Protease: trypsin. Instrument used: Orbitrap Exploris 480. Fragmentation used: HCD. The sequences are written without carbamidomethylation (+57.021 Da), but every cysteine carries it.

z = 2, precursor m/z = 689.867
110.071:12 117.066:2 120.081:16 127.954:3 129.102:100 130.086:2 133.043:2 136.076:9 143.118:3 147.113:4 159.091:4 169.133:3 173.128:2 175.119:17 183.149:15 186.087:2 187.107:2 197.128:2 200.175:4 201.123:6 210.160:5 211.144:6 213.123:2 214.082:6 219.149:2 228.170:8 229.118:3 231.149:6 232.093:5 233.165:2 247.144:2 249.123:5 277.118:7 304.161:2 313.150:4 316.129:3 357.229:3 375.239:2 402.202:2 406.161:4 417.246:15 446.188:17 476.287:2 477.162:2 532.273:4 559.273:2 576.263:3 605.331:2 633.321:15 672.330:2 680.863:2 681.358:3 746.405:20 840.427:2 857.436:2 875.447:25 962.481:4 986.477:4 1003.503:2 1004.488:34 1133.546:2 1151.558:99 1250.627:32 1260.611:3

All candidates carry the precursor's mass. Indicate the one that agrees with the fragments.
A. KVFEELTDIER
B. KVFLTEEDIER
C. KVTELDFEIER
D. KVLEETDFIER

It's A: KVFEELTDIER. b and y ions that find a matching peak: 13 for A, 10 for B, 7 for C and 7 for D.

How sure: 0.99
Annotation: 175.119: y(1); 304.161: y(2); 417.246: y(3); 532.273: y(4); 875.447: y(7); 1004.488: y(8); 1151.558: y(9); 1250.627: y(10); 228.170: b(2); 375.239: b(3); 633.321: b(5); 746.405: b(6); 962.481: b(8); 857.436: y(7)-18; 986.477: y(8)-18; 1133.546: y(9)-18; 210.160: b(2)-18; 211.144: b(2)-17; 357.229: b(3)-18; 200.175: a(2); 605.331: a(5); 680.863: p-18(2+); 201.123: int. DI-28; 219.149: int. VF-28; 229.118: int. DI; 247.144: int. VF; 249.123: int. FE-28; 277.118: int. FE; 406.161: int. FEE; 120.081: imm. F